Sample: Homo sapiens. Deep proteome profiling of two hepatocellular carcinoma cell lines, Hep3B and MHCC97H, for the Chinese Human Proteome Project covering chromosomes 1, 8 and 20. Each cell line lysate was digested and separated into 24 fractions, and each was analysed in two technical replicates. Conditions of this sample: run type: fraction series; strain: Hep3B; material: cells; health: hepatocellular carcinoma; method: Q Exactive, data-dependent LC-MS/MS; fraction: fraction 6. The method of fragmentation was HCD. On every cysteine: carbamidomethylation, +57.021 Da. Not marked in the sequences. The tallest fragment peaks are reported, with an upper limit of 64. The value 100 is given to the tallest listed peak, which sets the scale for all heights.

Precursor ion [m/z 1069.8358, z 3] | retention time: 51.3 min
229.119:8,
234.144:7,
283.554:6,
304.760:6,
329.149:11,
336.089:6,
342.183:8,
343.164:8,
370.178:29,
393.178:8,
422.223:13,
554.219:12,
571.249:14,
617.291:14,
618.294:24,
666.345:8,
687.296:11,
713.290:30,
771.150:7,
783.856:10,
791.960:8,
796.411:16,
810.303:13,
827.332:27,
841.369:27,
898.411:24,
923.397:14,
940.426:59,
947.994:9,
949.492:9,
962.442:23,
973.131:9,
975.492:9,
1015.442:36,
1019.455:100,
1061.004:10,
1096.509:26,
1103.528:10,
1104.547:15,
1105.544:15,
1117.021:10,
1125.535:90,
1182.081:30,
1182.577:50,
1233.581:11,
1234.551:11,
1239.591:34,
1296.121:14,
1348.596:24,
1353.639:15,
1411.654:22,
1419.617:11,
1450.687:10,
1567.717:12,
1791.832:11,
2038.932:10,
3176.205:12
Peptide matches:
1. CIIDNNNLLVNELDFADHGQDSSSLSTSK via the M+1 peak | very likely
Modifications: only the fixed ones
Molecular formula: C133H212N38O52S
Share of listed intensity explained: 57%
Organism: Homo sapiens
Identified fragments: 234.14: y2, 422.22: y4, 796.41: y8, 1096.51: y11, 1233.58: y12, 617.29: y12²⁺, 1348.60: y13, 1419.62: y14, 783.86: y15²⁺, 841.37: y16²⁺, 962.44: y18²⁺, 1019.46: y19²⁺, 1125.54: y21²⁺, 1182.08: y22²⁺, 1296.12: y24²⁺, 1117.02: y21-NH3²⁺, 713.29: b6-NH3, 827.33: b7-NH3, 940.43: b8-NH3, 229.12: int. ID, 343.16: int. IDN, 1182.58: y22²⁺ iso1